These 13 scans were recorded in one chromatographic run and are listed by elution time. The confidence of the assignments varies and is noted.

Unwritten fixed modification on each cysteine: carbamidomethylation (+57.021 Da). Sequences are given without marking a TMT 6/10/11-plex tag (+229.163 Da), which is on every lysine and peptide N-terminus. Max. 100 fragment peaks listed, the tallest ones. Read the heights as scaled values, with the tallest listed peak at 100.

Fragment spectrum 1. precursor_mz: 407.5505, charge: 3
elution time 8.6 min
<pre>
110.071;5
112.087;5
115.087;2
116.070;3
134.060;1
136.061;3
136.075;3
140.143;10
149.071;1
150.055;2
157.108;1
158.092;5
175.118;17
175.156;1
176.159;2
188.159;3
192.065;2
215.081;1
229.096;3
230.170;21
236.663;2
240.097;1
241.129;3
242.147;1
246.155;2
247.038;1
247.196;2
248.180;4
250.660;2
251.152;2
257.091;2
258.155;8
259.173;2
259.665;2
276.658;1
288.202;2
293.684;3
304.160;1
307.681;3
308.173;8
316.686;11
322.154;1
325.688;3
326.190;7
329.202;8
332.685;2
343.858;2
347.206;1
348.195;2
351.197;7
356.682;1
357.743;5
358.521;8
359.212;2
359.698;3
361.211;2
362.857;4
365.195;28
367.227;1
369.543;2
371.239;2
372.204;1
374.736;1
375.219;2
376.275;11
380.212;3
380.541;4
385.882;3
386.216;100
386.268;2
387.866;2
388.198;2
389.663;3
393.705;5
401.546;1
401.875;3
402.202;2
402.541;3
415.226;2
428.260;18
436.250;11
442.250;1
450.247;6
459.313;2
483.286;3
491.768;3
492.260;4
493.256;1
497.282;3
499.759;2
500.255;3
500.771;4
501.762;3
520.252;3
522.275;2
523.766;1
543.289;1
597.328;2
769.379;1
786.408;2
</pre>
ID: RNNN[+0.9840]GLM[+15.9949]R
Confidence: very likely
Could also be: RNN[+0.9840]NGLM[+15.9949]R - long shot
Modified residues: deamidation on N4 and oxidation on M7
Precursor mass error: +0.2 ppm
Assigned peaks for the first candidate: y1+ (175.118); y2+ (322.154); y4+ (492.260); b1+ (386.268); b2++ (250.660); b3++ (307.681); b4++ (365.195); b5+ (786.408); b5++ (393.705); b6++ (450.247); b7++ (523.766); y1-H2O+ (157.108); y1-NH3+ (158.092); y2-CH4SO+ (258.155); y3-CH4SO+ (371.239); y4-CH4SO+ (428.260); y5-CH4SO+ (543.289); b2-NH3+ (483.286); b2-NH3++ (242.147); b3-NH3+ (597.328); b4-NH3++ (356.682); b5-NH3+ (769.379); parent-CH4SO+++ (386.216); parent-H2O+++ (401.546); parent-NH3+++ (401.875); imm(R-NH3) (112.087); cleaved tag (230.170)

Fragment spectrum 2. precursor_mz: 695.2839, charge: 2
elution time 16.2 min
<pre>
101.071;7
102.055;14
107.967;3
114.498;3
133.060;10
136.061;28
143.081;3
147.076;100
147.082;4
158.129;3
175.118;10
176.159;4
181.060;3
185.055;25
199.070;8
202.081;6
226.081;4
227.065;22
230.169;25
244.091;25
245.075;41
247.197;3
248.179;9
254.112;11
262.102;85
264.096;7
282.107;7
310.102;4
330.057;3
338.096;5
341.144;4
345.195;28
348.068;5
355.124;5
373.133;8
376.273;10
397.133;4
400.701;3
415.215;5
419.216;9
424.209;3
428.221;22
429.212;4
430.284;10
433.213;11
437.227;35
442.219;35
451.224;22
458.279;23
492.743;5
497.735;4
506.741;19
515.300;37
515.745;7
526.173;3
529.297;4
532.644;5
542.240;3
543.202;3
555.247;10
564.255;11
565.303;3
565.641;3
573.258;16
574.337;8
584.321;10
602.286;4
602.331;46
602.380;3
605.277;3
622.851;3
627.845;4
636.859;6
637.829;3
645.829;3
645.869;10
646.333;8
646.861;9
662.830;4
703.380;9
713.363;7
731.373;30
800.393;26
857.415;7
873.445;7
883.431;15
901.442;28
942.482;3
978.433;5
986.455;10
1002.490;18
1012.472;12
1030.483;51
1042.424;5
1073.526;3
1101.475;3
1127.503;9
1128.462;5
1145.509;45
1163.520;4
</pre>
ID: DIGSES[+79.9663]TEDQ
Confidence: very likely
Could also be: DIGSEST[+79.9663]EDQ - long shot
Modified residues: phosphorylation on S6
Precursor mass error: -1.1 ppm
Assigned peaks for the first candidate: y1+ (147.076); y2+ (262.102); b1+ (345.195); b2+ (458.279); b3+ (515.300); b4+ (602.331); b5+ (731.373); b8+ (1128.462); y2-H2O+ (244.091); y2-NH3+ (245.075); y3-H2O+ (373.133); b4-H2O+ (584.321); b5-H2O+ (713.363); b6-H3PO4+ (800.393); b7-H3PO4+ (901.442); b8-H3PO4+ (1030.483); b9-H3PO4+ (1145.509); a2+ (430.284); a4+ (574.337); a5+ (703.380); imm(Q) (101.071); imm(E) (102.055); cleaved tag (230.169)

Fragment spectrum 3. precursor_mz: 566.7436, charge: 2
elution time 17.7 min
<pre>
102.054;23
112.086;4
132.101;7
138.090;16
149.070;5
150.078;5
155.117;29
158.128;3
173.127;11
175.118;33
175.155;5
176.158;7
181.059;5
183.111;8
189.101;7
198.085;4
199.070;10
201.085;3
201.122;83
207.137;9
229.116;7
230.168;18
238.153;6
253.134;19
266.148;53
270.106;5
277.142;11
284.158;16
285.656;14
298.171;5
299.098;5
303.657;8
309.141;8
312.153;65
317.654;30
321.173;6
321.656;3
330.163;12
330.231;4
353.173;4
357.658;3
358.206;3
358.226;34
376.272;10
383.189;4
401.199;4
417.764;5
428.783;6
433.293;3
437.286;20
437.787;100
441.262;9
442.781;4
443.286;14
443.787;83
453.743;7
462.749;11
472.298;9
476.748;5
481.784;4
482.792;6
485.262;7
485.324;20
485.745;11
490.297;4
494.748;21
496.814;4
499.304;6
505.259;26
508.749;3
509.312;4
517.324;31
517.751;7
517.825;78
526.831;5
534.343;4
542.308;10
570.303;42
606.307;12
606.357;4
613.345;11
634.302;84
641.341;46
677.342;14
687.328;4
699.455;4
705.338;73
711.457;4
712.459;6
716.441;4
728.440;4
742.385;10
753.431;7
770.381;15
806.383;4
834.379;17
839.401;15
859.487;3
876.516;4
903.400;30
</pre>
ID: QM[+15.9949]EAES[+79.9663]I
Confidence: near certain
Modified residues: oxidation on M2 and phosphorylation on S6
Precursor mass error: +0.4 ppm
Assigned peaks: y1+ (132.101); y2+ (299.098); b1+ (358.226); b2+ (505.259); b3+ (634.302); b4+ (705.338); b5+ (834.379); y2-H3PO4+ (201.122); y3-H3PO4+ (330.163); y4-H3PO4+ (401.199); b2-CH4SO+ (441.262); b3-CH4SO+ (570.303); b4-CH4SO+ (641.341); b4-H2O+ (687.328); b5-CH4SO+ (770.381); b6-H3PO4+ (903.400); a1+ (330.231); a3+ (606.307); a4+ (677.342); a5+ (806.383); parent-H3PO4++ (517.751); imm(E) (102.054); cleaved tag (230.168)

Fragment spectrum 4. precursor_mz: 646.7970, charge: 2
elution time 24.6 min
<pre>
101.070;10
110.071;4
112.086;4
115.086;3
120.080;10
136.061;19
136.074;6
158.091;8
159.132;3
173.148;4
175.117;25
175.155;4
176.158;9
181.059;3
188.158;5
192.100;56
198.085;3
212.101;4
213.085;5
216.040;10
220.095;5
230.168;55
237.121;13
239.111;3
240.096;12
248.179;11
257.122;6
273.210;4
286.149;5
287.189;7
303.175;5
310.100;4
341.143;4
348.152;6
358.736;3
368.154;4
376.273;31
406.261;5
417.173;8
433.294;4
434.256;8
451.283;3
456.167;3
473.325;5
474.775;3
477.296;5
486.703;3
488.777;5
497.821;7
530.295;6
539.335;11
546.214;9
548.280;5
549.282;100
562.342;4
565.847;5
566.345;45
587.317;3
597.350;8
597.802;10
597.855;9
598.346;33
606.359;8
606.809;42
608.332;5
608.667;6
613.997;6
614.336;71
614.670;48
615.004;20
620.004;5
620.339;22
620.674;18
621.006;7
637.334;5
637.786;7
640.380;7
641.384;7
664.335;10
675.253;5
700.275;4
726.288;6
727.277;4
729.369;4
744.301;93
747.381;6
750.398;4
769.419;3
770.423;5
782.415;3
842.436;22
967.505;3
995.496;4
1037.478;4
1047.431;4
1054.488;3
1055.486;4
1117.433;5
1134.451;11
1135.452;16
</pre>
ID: GFDPTY[+79.9663]GAR
Confidence: near certain
Modified residues: phosphorylation on Y6
Precursor mass error: -0.5 ppm
Assigned peaks: y1+ (175.117); y3+ (303.175); y6+ (744.301); b1+ (287.189); b2+ (434.256); b3+ (549.282); b5+ (747.381); b7+ (1047.431); y1-NH3+ (158.091); y3-NH3+ (286.149); y6-H2O+ (726.288); y6-NH3+ (727.277); b5-H2O+ (729.369); a2+ (406.261); parent-H3PO4++ (597.802); parent-H2O++ (637.786); imm(R-NH3) (112.086); imm(F) (120.080); imm(Y) (136.074); imm(Y(ph)) (216.040); cleaved tag (230.168)

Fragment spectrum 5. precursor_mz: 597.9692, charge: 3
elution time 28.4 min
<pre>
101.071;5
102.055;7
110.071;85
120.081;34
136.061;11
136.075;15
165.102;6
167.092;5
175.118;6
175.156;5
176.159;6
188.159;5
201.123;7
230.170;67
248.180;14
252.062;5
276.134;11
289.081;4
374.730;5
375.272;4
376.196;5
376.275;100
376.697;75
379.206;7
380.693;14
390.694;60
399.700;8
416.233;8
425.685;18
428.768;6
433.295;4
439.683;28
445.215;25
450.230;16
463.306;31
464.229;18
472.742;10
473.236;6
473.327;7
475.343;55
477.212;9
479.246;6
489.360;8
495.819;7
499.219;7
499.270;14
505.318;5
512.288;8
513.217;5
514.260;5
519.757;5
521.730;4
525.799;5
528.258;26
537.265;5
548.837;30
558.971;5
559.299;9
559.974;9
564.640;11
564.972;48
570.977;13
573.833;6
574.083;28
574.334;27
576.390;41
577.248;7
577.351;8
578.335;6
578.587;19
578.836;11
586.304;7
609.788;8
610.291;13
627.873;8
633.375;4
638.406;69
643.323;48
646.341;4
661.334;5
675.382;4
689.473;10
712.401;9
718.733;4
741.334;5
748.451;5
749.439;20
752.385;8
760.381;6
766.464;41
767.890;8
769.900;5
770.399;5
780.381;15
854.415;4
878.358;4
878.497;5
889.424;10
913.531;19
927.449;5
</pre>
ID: GET[+79.9663]SGHFQYVK selected as M+1
Confidence: likely
Could also be: GETS[+79.9663]GHFQYVK selected as M+1 - long shot
Assigned peaks for the first candidate: y1+ (376.275); y2+ (475.343); y3+ (638.406); y4+ (766.464); y5+ (913.531); y6++ (525.799); b2+ (416.233); b6+ (878.358); b6++ (439.683); b7++ (513.217); b8++ (577.248); y4-H2O+ (748.451); y4-NH3+ (749.439); b3-H3PO4+ (499.270); b4-H3PO4+ (586.304); b5-H3PO4+ (643.323); b6-H3PO4+ (780.381); b6-H3PO4++ (390.694); b7-H3PO4+ (927.449); b7-H3PO4++ (464.229); b8-H3PO4++ (528.258); b9-H3PO4++ (609.788); parent-H3PO4+++ (564.972); internal FQ (276.134); imm(Q) (101.071); imm(E) (102.055); imm(H) (110.071); imm(F) (120.081); imm(Y) (136.075); cleaved tag (230.170); b9-H3PO4++ isotope (610.291)

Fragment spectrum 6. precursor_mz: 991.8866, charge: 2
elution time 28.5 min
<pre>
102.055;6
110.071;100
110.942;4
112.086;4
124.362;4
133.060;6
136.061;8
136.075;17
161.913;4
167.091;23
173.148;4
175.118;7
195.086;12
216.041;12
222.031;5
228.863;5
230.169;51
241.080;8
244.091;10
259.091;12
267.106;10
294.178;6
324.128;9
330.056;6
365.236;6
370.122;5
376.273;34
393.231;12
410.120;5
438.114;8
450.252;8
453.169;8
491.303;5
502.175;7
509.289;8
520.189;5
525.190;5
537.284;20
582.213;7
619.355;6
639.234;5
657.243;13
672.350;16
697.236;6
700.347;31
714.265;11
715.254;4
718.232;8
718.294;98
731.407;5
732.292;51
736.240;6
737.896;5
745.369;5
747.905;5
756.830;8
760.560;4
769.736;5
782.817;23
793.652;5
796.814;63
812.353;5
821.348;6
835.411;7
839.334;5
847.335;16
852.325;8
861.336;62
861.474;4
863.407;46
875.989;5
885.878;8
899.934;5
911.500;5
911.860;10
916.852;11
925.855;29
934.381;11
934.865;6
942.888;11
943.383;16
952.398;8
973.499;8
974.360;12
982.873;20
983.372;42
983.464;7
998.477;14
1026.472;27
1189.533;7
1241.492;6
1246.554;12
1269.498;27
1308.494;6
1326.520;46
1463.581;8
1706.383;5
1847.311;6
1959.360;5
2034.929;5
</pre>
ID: YGSYYYY[+79.9663]GHEEEN
Confidence: near certain
Modified residues: phosphorylation on Y7
Precursor mass error: -1.2 ppm
Assigned peaks: y1+ (133.060); y4+ (520.189); y5+ (657.243); y6+ (714.265); b1+ (393.231); b2+ (450.252); b3+ (537.284); b4+ (700.347); b5+ (863.407); b6+ (1026.472); b7+ (1269.498); b8+ (1326.520); b9+ (1463.581); b9++ (732.292); b10++ (796.814); b11++ (861.336); b12++ (925.855); y2-H2O+ (244.091); y4-H2O+ (502.175); y5-H2O+ (639.234); y6-NH3+ (697.236); b11-H2O++ (852.325); b12-H2O++ (916.852); a1+ (365.236); a3+ (509.289); a4+ (672.350); a5+ (835.411); a6+ (998.477); parent-H3PO4++ (942.888); parent-H2O++ (982.873); parent-NH3++ (983.372); internal GH-CO (167.091); internal GH (195.086); internal EE-H2O (241.080); internal EE (259.091); internal HE (267.106); internal GHE (324.128); internal Y[+79.9663]GH (438.114); internal GHEE (453.169); internal HEEE (525.190); imm(E) (102.055); imm(H) (110.071); imm(Y) (136.075); imm(Y(ph)) (216.041); cleaved tag (230.169); parent-H3PO4++ isotope (943.383)

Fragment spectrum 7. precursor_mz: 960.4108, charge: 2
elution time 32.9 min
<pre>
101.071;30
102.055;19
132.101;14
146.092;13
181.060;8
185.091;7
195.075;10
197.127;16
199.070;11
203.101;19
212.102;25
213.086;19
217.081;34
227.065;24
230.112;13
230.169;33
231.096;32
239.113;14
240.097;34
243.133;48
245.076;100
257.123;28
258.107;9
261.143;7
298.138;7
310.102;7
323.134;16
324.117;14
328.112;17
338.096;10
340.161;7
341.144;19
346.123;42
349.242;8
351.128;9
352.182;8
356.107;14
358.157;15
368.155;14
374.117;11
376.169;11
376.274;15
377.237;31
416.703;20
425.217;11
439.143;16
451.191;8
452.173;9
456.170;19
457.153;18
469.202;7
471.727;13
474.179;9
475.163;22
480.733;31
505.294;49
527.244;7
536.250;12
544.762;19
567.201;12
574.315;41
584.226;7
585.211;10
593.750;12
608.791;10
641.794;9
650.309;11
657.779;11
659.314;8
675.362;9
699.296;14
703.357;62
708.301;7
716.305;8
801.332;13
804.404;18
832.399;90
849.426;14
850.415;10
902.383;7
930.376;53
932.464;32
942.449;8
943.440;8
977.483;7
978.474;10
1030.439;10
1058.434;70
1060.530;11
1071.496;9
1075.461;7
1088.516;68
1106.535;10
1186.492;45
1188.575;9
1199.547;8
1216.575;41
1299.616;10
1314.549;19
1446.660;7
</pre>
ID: FQS[+79.9663]EEQQQTEDEL
Confidence: near certain
Modified residues: phosphorylation on S3
Precursor mass error: +1.8 ppm
Assigned peaks: y1+ (132.101); y2+ (261.143); y3+ (376.169); b1+ (377.237); b2+ (505.294); b4+ (801.332); b5+ (930.376); b6+ (1058.434); b7+ (1186.492); b8+ (1314.549); y2-H2O+ (243.133); y3-H2O+ (358.157); y6-H2O+ (716.305); b3-H3PO4+ (574.315); b4-H3PO4+ (703.357); b5-H3PO4+ (832.399); b7-H3PO4+ (1088.516); b8-H3PO4+ (1216.575); b10-H3PO4+ (1446.660); a1+ (349.242); a5+ (902.383); a6+ (1030.439); internal TED-H2O (328.112); internal TED (346.123); internal EDE-H2O (356.107); internal EDE (374.117); internal QTED (474.179); internal TEDE (475.163); imm(Q) (101.071); imm(E) (102.055); cleaved tag (230.169)

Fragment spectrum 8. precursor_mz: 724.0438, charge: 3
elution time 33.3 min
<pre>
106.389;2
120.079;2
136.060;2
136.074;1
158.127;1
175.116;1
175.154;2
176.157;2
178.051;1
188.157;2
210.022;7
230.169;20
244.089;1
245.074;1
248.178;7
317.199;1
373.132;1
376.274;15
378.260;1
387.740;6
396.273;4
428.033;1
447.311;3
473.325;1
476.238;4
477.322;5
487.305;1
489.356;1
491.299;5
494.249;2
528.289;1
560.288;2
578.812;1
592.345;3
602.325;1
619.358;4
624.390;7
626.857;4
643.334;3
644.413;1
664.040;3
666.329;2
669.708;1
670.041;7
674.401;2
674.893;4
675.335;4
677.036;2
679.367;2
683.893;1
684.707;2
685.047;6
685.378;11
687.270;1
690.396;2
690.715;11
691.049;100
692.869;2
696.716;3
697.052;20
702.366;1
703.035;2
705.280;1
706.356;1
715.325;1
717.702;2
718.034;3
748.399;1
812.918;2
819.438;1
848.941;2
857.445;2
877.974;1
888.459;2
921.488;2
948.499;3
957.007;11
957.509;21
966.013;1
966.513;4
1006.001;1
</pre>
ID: SGSFAFKS[+79.9663]ENEAK selected as M+1
Confidence: very likely
Modified residues: phosphorylation on S8
Assigned peaks: y1+ (376.274); y2+ (447.311); y4+ (690.396); y5+ (819.438); b1+ (317.199); b7++ (592.345); y6-H3PO4+ (888.459); y12-H3PO4++ (877.974); b8-H3PO4++ (626.857); b10-H3PO4++ (748.399); b11-H3PO4++ (812.918); parent-H3PO4+++ (691.049); parent-H2O+++ (717.702); parent-NH3+++ (718.034); internal ENE (373.132); imm(F) (120.079); cleaved tag (230.169)

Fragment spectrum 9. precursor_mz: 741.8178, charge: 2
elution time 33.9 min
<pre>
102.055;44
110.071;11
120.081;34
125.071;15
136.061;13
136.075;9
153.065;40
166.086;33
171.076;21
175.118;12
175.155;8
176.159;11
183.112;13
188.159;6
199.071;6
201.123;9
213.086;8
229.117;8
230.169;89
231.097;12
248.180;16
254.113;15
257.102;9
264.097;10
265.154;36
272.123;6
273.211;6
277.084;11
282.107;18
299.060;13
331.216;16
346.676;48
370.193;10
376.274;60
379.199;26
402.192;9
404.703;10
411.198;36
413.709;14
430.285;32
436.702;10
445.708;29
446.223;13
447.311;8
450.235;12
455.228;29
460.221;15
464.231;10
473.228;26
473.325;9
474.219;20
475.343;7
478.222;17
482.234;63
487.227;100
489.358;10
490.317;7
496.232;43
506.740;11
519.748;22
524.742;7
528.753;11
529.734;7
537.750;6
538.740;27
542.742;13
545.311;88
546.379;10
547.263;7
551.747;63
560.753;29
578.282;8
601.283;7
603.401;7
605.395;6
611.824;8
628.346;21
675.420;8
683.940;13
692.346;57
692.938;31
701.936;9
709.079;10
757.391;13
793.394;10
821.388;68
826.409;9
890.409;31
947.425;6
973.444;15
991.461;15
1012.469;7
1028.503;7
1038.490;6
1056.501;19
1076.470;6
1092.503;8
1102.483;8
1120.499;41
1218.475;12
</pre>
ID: TVDM[+15.9949]ES[+79.9663]TEVF
Confidence: very likely
Could also be: TVDM[+15.9949]EST[+79.9663]EVF - long shot
Modified residues: oxidation on M4 and phosphorylation on S6
Precursor mass error: +0.7 ppm
Assigned peaks for the first candidate: y1+ (166.086); y2+ (265.154); b1+ (331.216); b2+ (430.285); b3+ (545.311); b4+ (692.346); b5+ (821.388); b8+ (1218.475); b4-CH4SO+ (628.346); b5-CH4SO+ (757.391); b6-H3PO4+ (890.409); b7-H3PO4+ (991.461); b8-H3PO4+ (1120.499); a5+ (793.394); imm(E) (102.055); imm(F) (120.081); cleaved tag (230.169)

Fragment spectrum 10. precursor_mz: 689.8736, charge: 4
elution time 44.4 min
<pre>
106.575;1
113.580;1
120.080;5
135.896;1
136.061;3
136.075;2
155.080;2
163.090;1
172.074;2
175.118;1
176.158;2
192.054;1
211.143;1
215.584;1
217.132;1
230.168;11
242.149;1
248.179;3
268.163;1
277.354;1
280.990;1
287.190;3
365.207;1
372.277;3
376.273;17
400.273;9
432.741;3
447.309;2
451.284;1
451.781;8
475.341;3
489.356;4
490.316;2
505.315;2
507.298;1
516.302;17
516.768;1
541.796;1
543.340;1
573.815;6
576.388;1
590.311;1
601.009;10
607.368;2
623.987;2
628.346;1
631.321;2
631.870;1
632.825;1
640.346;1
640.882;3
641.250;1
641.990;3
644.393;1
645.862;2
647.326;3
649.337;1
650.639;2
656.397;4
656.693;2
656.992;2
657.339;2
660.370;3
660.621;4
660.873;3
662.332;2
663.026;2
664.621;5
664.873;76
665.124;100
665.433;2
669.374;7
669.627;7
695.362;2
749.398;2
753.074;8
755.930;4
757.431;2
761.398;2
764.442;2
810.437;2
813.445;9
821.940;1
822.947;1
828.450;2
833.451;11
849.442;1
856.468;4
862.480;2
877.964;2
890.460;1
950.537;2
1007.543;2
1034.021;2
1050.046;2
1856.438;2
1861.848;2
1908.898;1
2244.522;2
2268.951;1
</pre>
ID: GIPFPDKLS[+79.9663]DDEGRDVVK selected as M+2
Confidence: near certain
Modified residues: phosphorylation on S9
Assigned peaks: y1+ (376.273); y2+ (475.341); y6++ (451.781); y7++ (516.302); y8++ (573.815); b1+ (287.190); b2+ (400.273); b4+ (644.393); b6+ (856.468); b7++ (607.368); y7-H2O++ (507.298); b10-H3PO4++ (755.930); b11-H3PO4++ (813.445); b12-H3PO4++ (877.964); a2+ (372.277); parent-H3PO4++++ (664.873); imm(F) (120.080); cleaved tag (230.168); parent-H3PO4++++ isotope (665.124)

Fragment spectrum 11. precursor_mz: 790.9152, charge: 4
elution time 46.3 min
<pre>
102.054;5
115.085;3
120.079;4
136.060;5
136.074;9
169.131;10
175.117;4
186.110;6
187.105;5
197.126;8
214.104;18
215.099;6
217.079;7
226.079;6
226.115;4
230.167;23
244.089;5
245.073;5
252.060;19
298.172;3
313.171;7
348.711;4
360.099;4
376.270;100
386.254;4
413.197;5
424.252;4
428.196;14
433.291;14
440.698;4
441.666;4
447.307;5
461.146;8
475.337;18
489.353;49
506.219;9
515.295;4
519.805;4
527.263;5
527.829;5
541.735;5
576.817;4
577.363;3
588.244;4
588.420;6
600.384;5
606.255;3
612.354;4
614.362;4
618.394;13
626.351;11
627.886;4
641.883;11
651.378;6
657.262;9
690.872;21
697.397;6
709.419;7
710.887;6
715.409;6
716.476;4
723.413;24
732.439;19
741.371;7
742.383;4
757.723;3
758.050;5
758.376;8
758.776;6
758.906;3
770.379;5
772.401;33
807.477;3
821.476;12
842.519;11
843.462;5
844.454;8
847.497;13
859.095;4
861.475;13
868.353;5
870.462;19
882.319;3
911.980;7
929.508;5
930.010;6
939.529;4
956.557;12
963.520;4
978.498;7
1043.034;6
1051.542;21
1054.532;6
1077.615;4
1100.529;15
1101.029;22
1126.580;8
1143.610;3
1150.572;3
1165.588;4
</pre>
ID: GVEVT[+79.9663]KVEYPVTDEDVENELK selected as M+1
Confidence: near certain
Modified residues: phosphorylation on T5
Assigned peaks: y1+ (376.270); y2+ (489.353); y3+ (618.394); y4+ (732.439); y5+ (861.475); b2+ (386.254); b3+ (515.295); b4+ (614.362); b6++ (576.817); b7++ (626.351); b8++ (690.872); b9++ (772.401); b11++ (870.462); b13++ (978.498); b15++ (1100.529); y3-H2O+ (600.384); y4-NH3+ (715.409); y5-H2O+ (843.462); y5-NH3+ (844.454); b5-H3PO4+ (697.397); b6-H3PO4++ (527.829); b7-H3PO4++ (577.363); b8-H3PO4++ (641.883); b9-H3PO4++ (723.413); b11-H3PO4++ (821.476); b12-H2O++ (911.980); b13-H3PO4++ (929.508); b15-H3PO4++ (1051.542); b17-H3PO4++ (1165.588); internal PV-CO (169.131); internal DV-CO (187.105); internal PV (197.126); internal DV (215.099); internal TD (217.079); internal EN-H2O (226.079); internal EN (244.089); internal DE (245.073); internal PVT (298.172); internal DED (360.099); internal PVTD (413.197); internal TDED (461.146); internal PVTDED (657.262); imm(E) (102.054); imm(Y) (136.074); cleaved tag (230.167); b13-H3PO4++ isotope (930.010); b15++ isotope (1101.029)

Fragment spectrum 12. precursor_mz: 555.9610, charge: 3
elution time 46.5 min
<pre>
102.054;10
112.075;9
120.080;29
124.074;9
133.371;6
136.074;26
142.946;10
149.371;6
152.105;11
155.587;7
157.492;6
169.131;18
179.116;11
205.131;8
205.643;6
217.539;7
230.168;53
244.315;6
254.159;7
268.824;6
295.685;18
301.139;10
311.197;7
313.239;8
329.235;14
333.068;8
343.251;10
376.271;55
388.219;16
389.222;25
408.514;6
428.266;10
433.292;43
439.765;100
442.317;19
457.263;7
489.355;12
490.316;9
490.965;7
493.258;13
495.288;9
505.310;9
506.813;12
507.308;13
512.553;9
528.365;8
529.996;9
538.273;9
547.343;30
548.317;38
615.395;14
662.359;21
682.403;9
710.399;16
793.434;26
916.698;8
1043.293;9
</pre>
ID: LFGYT[+79.9663]INN[+0.9840]GK
Confidence: likely
Assigned peaks: y1+ (376.271); y2+ (433.292); y3+ (548.317); y4+ (662.359); b1+ (343.251); b2+ (490.316); b3+ (547.343); b4+ (710.399); b5-H3PO4+ (793.434); a4+ (682.403); imm(F) (120.080); imm(Y) (136.074); cleaved tag (230.168)

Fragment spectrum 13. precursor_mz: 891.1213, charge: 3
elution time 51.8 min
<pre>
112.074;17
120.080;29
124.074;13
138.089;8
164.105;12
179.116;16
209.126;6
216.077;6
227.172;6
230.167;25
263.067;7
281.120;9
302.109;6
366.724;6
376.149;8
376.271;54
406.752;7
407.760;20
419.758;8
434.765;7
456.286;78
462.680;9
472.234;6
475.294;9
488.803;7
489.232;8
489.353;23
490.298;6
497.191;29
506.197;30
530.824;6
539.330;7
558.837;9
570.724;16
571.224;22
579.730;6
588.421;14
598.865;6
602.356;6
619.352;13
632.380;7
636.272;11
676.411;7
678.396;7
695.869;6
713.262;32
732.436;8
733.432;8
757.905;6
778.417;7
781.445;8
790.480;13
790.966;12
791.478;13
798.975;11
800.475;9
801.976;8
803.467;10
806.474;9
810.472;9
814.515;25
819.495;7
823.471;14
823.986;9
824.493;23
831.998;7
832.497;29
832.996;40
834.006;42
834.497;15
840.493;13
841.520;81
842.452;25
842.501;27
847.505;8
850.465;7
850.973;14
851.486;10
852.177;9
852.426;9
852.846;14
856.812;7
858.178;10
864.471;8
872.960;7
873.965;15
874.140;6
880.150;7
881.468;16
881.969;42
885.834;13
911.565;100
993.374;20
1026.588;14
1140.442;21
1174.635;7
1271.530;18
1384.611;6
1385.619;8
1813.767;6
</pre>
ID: SS[+79.9663]DNPNSFILIM[+15.9949]DPPEVIK selected as M+1
Confidence: likely
Could also be: S[+79.9663]SDNPNSFILIM[+15.9949]DPPEVIK selected as M+1 - long shot
Assigned peaks for the first candidate: y1+ (376.271); y2+ (489.353); y3+ (588.421); y5+ (814.515); y5++ (407.760); y6+ (911.565); y6++ (456.286); y7+ (1026.588); b4+ (713.262); b9+ (1271.530); b10+ (1384.611); b7-H2O+ (993.374); b8-H2O+ (1140.442); a3+ (571.224); internal IM[+15.9949]D (376.149); internal LIM[+15.9949]D (489.232); imm(F) (120.080); cleaved tag (230.167); b10+ isotope (1385.619)

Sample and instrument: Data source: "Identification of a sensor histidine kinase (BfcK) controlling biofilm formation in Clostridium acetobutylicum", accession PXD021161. Organism: Clostridium acetobutylicum. Phosphoproteomic comparison of Clostridium acetobutylicum strains, including a histidine kinase (bfcK) disruptant that loses biofilm formation, grown in P2 medium. Cells were sampled at 12 h (exponential) and 36 h (solventogenesis) and analysed by TMT-labelled proteomics and phosphoproteomics. Peptides were generated by digestion with trypsin. Acquired on Q Exactive with HCD.